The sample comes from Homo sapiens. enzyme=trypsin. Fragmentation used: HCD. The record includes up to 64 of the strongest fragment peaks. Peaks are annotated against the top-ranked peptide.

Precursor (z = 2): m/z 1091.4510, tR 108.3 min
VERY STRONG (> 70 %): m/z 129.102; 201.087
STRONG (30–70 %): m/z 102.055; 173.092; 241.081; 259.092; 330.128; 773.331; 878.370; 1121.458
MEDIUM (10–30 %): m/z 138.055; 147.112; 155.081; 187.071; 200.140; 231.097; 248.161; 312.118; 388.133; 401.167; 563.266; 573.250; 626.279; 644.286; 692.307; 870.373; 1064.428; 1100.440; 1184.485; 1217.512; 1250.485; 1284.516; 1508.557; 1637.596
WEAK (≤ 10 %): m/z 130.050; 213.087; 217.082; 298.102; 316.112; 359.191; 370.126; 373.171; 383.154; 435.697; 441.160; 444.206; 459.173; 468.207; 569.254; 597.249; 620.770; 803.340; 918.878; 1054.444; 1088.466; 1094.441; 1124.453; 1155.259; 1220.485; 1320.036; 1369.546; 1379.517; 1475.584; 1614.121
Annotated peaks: immonium E (102.055); y1-H2O (129.102); y1 (147.112); b2 (217.082); y2 (248.161); internal EEG-H2O (298.102); internal EEA-H2O (312.118); internal EEG (316.112); internal EEA (330.128); y3-H2O (359.191); internal EEE-H2O (370.126); internal EEE (388.133); y5 (563.266); y6 (692.307); b7 (803.340); y8 (878.370); y17++ (918.878); y10 (1064.428); b10-H2O (1100.440); y11 (1121.458); y12 (1250.485); y13 (1379.517); y14 (1508.557)
First choice: SEEAKEEEEGGEGEEGEETK
Assignment confidence: 0.90
Backbone bonds with an ion: 12 of 19
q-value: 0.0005
From protein: Neurofilament light polypeptide (NEFL, P07196)
Cleavage: one end was not made by the enzyme